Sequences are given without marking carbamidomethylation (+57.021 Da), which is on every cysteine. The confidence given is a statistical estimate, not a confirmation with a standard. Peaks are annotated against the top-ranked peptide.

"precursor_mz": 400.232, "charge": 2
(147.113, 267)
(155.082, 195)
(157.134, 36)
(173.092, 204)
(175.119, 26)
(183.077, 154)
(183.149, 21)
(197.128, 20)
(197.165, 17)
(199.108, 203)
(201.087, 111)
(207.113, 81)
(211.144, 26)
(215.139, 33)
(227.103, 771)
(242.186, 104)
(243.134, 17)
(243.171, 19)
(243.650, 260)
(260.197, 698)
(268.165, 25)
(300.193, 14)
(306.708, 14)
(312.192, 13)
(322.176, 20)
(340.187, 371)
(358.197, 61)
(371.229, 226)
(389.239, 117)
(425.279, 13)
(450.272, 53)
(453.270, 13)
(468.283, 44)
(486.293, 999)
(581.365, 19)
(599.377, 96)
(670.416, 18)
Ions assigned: y1 147.113, a2 173.092, b2-H2O 183.077, internal LP-CO 183.149, internal PE-CO 199.108, b2 201.087, internal LP 211.144, internal EL-CO 215.139, internal PE 227.103, y2-H2O 242.186, internal EL 243.134, y2-NH3 243.171, y4++ 243.650, y2 260.197, y5++ 300.193, internal LPE-H2O 322.176, internal LPE 340.187, y3-H2O 371.229, y3 389.239, internal LPEL 453.270, y4-H2O 468.283, y4 486.293, y5-H2O 581.365, y5 599.377, y6 670.416
Possible peptides:
1. EALPELK (prob. 0.99)
Molecular formula: C36H62N8O12
Calculated mass: 798.4487 Da
Intensity explained: 90%
From protein: Malate dehydrogenase (MDH2, F6TYW4)
Species: Equus caballus
Termini: one end was not made by the enzyme
Residues whose order the peaks leave open: none

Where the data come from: This sample is of Equus caballus origin. The sample was digested using trypsin. Ion dissociation was performed by HCD.